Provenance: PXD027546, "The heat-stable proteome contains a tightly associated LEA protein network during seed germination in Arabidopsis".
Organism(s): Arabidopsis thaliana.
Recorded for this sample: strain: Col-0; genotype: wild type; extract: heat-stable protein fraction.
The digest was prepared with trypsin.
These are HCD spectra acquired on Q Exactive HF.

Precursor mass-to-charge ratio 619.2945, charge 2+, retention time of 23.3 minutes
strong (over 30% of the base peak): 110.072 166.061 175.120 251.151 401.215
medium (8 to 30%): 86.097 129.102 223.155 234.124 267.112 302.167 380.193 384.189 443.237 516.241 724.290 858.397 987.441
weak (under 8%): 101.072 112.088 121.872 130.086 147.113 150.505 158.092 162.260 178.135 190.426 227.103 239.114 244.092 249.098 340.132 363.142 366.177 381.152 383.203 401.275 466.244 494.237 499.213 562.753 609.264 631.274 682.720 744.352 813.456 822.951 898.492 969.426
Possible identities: {"IHENIDDPER": "99%"}
Modified residues: none; Formula: C51H80N16O20; Error: +0.8 ppm; Explained intensity: 74%; Neutral mass: 1236.574 Da; Order taken from the database: P8-E9
Ions assigned:
175.120 → y1 +R
401.215 → y3 +PE
516.241 → y4 +D
631.274 → y5 +D
744.352 → y6 +I
858.397 → y7 +N
987.441 → y8 +E
562.753 → y9(2+) +H
251.151 → b2 +IH
380.193 → b3 +E
494.237 → b4 +N
158.092 → y1-17
383.203 → y3-18
384.189 → y3-17
499.213 → y4-17
969.426 → y8-18
223.155 → a2
466.244 → a4
227.103 → internal-PE
239.114 → internal-HE-28
244.092 → internal-EN
249.098 → internal-HE-18
267.112 → internal-HE
363.142 → internal-HEN-18
381.152 → internal-HEN
86.097 → imm(L/I)
110.072 → imm(H)
112.088 → imm(R-17)